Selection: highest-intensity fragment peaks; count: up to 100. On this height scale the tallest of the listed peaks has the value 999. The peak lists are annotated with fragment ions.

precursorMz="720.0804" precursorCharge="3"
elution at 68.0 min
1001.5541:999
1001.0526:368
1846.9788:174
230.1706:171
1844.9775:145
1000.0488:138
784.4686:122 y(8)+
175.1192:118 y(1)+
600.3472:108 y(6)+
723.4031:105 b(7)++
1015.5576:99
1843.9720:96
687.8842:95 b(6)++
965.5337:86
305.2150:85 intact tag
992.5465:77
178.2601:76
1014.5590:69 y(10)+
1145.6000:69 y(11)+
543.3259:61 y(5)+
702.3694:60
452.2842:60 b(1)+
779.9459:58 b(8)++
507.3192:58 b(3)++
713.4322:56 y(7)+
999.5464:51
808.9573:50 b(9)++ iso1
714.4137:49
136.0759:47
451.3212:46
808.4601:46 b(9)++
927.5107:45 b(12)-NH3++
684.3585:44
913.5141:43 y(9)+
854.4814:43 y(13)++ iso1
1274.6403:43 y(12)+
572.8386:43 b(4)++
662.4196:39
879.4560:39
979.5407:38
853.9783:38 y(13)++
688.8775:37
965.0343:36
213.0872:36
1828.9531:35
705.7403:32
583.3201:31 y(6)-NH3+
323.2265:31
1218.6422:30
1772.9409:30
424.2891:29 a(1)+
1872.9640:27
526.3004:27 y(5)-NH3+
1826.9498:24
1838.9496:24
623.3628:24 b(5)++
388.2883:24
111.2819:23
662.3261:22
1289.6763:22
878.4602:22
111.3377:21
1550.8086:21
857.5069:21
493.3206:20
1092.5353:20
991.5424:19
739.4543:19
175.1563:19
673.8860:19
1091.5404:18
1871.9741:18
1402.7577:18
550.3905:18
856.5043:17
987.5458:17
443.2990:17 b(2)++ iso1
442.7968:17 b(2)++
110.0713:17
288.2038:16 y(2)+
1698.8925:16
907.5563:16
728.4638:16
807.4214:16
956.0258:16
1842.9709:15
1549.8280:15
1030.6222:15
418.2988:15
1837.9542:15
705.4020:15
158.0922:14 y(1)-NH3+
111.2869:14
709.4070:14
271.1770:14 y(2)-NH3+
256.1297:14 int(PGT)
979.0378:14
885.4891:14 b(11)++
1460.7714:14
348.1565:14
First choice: (+304.21)-FK(+304.21)EMTEALGPGTIR, 99%
Mods: a TMTpro tag on the N-terminus and a TMTpro tag on K2
Formula: C84[13C]14H162N20[15N]4O27S
Precursor neutral mass: 2157.219 Da

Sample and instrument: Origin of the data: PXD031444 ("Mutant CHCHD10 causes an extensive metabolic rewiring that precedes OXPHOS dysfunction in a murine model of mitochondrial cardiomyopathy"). Sampled organism(s): Mus musculus. Sample details: material: heart. The peptides result from digestion with trypsin. Fragmentation was carried out by HCD, with Orbitrap Fusion Lumos as the instrument.